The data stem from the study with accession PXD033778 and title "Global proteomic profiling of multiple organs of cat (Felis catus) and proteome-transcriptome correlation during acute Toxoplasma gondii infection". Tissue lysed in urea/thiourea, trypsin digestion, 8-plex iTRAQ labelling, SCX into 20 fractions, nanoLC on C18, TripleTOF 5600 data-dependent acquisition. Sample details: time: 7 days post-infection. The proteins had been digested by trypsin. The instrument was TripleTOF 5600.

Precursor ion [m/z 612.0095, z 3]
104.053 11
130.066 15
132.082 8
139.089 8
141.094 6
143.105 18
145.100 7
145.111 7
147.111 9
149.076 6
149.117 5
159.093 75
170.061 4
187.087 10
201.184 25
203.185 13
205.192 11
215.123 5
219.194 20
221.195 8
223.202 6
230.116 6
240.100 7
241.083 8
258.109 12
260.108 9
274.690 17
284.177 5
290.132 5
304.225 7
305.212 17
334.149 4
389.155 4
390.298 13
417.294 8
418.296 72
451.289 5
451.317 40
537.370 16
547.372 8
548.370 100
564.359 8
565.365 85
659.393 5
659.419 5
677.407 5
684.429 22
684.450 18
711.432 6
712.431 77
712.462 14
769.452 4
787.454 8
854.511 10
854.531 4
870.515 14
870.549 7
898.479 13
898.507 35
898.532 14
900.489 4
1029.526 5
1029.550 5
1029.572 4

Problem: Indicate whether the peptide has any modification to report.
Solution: Yes. Mods: an iTRAQ 8-plex tag on the N-terminus and an iTRAQ 8-plex tag on K9.

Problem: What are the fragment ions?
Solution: 104.053 is M immonium; 159.093 is W immonium; 258.109 is int QE; 260.108 is int MQ; 274.690 is y2++; 305.212 is intact tag; 390.298 is a1; 418.296 is b1; 451.317 is y1; 537.370 is a2; 548.370 is y2; 565.365 is b2; 677.407 is y3; 712.431 is b3; 787.454 is y4-H2O; 870.515 is a4; 898.507 is b4; 1029.550 is b5

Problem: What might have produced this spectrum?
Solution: (+304.21)-LFFWMQEPK(+304.21)
Posterior probability: 0.99

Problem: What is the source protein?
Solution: Adhesion regulating molecule 1 (ADRM1, A0ABI7WH44), residues 105 to 113.

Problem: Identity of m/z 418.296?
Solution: That's b1 at m/z 418.296, in other words the first residue (L), charge 1+.

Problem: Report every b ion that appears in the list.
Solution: b1, b2, b3, b4 and b5.

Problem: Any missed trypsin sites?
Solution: None.